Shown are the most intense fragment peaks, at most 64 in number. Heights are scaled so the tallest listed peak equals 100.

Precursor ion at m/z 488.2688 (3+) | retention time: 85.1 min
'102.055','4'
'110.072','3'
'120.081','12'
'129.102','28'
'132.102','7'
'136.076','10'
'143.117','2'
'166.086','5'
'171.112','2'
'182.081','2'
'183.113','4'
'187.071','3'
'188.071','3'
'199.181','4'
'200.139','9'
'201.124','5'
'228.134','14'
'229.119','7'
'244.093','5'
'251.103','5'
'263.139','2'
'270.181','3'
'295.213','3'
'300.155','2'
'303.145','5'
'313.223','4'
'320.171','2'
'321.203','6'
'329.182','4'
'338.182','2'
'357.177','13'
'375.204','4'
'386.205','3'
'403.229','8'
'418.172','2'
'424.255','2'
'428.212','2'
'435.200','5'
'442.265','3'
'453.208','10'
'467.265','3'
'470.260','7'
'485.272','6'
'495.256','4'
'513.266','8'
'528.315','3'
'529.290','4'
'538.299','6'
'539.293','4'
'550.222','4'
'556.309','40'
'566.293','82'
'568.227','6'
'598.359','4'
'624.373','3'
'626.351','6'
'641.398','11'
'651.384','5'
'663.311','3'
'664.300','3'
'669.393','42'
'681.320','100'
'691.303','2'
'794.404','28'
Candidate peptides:
#1 AKLGGEILDYRDL (firm, 99%)
PTMs: none; Elemental formula: C65H107N17O21; Theoretical neutral mass: 1461.7827 Da; Precursor mass error: +1.2 ppm; Matched intensity: 71%; Bond coverage: 8 of 12; Residues the ladder does not order: A1-K2, G4-E6, R11-D12
Labelled peaks: 132.102 (y1) | 403.229 (y3) | 566.293 (y4) | 681.320 (y5) | 794.404 (y6) | 200.139 (b2) | 313.223 (b3) | 556.309 (b6) | 669.393 (b7) | 229.119 (y2-18) | 386.205 (y3-17) | 663.311 (y5-18) | 183.113 (b2-17) | 295.213 (b3-18) | 538.299 (b6-18) | 651.384 (b7-18) | 528.315 (a6) | 641.398 (a7) | 143.117 (int(LG-28)) | 171.112 (int(LG)) | 187.071 (int(GE)) | 228.134 (int(LGG)) | 244.093 (int(GGE)) | 300.155 (int(GEI)) | 320.171 (int(YR)) | 357.177 (int(LGGE)) | 435.200 (int(DYR)) | 550.222 (int(DYRD)) | 102.055 (E immonium) | 136.076 (Y immonium)

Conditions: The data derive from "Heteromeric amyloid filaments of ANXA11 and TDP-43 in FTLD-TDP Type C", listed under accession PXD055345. Source species: Homo sapiens. Conditions of this sample: material: prefrontal cortex, sarkosyl-insoluble filament extract; clinical group: FTLD-TDP type C; extract: sarkosyl-insoluble, chymotrypsin digest; fraction: 3. The sample was digested using chymotrypsin. The mass spectrometer used was Q Exactive Plus, with HCD as the fragmentation method.